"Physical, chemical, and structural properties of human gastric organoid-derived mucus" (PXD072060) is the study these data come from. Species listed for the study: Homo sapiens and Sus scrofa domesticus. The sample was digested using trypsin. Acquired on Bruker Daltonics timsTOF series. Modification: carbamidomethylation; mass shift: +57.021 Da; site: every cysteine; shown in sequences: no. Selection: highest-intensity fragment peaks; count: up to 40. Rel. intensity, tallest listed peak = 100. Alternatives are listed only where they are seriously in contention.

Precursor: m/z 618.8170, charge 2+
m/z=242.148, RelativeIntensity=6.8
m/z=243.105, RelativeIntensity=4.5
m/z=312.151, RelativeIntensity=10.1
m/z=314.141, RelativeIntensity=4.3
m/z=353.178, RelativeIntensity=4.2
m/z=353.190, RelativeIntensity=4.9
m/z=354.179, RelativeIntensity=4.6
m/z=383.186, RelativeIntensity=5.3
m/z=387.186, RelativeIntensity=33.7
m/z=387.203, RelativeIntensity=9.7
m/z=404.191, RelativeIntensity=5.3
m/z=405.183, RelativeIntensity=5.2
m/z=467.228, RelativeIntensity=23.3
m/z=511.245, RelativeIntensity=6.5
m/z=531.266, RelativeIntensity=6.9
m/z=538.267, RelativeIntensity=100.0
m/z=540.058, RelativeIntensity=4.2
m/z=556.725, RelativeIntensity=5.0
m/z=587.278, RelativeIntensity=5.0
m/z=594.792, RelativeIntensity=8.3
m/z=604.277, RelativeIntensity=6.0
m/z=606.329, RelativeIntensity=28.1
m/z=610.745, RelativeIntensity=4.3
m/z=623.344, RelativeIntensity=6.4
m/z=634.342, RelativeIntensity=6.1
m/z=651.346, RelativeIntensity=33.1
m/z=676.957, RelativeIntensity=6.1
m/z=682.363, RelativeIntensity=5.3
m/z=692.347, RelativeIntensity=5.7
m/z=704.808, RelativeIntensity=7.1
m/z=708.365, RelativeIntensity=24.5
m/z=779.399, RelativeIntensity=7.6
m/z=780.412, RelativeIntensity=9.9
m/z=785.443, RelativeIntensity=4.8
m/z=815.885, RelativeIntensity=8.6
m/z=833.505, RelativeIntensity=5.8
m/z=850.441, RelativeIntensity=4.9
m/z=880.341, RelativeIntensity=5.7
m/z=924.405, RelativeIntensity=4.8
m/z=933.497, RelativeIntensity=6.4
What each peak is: -
Ranked matches: none found
Neutral mass: 1235.619 Da